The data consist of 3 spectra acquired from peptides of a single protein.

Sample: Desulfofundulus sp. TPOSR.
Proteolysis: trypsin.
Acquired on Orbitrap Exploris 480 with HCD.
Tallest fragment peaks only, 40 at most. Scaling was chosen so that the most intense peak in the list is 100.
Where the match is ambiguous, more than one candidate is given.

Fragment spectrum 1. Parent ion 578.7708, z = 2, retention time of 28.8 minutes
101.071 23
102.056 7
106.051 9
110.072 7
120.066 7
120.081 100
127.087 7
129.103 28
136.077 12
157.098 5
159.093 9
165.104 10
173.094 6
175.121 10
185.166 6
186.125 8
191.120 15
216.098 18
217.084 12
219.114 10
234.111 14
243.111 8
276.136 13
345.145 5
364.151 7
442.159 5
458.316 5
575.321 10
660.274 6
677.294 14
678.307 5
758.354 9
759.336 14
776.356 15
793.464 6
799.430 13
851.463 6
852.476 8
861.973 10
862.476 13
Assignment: AFNQTDVFQS
Estimated confidence: 0.99
Peaks accounted for: 101.071 immonium Q, 106.051 y(1), 120.081 immonium F, 191.120 a(2), 216.098 y(2)-H2O, 217.084 y(2)-NH3, 219.114 b(2), 234.111 y(2), 243.111 int(NQ), 276.136 int(FQ), 345.145 int(QTD), 364.151 y(3)-NH3, 660.274 b(6)-NH3, 677.294 b(6), 678.307 y(6)-H2O, 758.354 b(7)-H2O, 759.336 b(7)-NH3, 776.356 b(7)

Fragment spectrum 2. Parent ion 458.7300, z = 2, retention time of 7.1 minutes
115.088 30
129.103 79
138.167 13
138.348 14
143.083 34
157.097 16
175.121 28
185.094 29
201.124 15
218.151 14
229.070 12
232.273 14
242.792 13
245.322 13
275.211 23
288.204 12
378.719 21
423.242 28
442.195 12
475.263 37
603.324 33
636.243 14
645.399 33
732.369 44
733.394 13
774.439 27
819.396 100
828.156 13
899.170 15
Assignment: PSEQTAAGR
Estimated confidence: 0.99
Peaks accounted for: 157.097 a(2), 175.121 y(1), 185.094 b(2), 442.195 b(4), 475.263 y(5), 603.324 y(6), 732.369 y(7), 819.396 y(8)

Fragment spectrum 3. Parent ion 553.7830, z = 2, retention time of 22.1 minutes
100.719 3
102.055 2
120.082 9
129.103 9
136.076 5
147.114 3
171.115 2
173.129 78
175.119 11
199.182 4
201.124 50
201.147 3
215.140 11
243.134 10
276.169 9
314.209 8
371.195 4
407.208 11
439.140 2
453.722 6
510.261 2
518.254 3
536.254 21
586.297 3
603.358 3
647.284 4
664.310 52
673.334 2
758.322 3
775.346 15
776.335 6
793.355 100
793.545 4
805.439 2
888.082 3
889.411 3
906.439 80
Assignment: SLIEQEMTR
Estimated confidence: 0.99
Peaks accounted for: 102.055 immonium E, 173.129 a(2), 175.119 y(1), 201.124 b(2), 215.140 int(IE-CO), 243.134 int(IE), 276.169 y(2), 314.209 b(3), 371.195 int(IEQ), 407.208 y(3), 453.722 y(7)++, 510.261 y(8)++, 536.254 y(4), 647.284 y(5)-NH3, 664.310 y(5), 775.346 y(6)-H2O, 793.355 y(6), 889.411 y(7)-NH3, 906.439 y(7)

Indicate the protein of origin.
Tryptophan synthase beta chain (trpB, A0A1M6HEH4, Desulfofundulus thermosubterraneus).

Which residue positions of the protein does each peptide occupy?
SLIEQEMTR (52-60), PSEQTAAGR (185-193), AFNQTDVFQS (360-369).

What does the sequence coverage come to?
28 of the 454 residues, or 6%.